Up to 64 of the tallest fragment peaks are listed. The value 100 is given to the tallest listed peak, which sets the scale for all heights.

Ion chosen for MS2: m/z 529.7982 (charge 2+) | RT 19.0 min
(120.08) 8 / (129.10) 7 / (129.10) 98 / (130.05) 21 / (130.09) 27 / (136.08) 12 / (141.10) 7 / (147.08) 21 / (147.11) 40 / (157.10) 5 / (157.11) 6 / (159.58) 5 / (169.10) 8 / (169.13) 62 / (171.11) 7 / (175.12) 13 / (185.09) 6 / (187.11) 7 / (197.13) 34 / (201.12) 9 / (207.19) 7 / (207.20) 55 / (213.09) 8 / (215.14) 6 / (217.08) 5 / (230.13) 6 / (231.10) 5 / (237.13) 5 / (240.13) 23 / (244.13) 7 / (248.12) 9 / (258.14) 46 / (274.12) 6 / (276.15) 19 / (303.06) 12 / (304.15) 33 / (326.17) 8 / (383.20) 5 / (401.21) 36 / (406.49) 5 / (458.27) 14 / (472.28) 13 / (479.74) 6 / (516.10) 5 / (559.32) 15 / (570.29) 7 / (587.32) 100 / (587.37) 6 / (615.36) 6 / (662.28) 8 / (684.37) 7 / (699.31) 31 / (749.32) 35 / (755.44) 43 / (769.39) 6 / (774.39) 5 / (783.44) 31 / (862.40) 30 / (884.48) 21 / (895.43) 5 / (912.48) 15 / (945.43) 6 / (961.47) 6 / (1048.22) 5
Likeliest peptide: RSTLEPVEK, 99%
Molecular formula: C45H79N13O16
Explained intensity: 44%
Cleavages seen: 5 of 8
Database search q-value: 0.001
Neutral mass: 1057.582 Da
Order taken from the database: R1-L4
What each peak is: 129.10 = y1-H2O | 130.09 = y1-NH3 | 147.11 = y1 | 258.14 = y2-H2O | 276.15 = y2 | 326.17 = internal-EPV | 458.27 = b4 | 472.28 = y4 | 559.32 = a5 | 570.29 = b5-NH3 | 587.32 = b5 | 684.37 = b6 | 755.44 = a7 | 783.44 = b7 | 884.48 = a8 | 912.48 = b8

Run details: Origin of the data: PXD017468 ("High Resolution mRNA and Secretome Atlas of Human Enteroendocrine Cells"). Source organism: Homo sapiens. Conditions of this sample: material: organoid conditioned medium; treatment: forskolin; dose: 10 µM; time: 24 h secretion after 5 days differentiation; extract: 10 kDa filtrate, endogenous peptides. Protease used: trypsin. For these measurements the instrument was Q Exactive HF and fragmentation was done by HCD.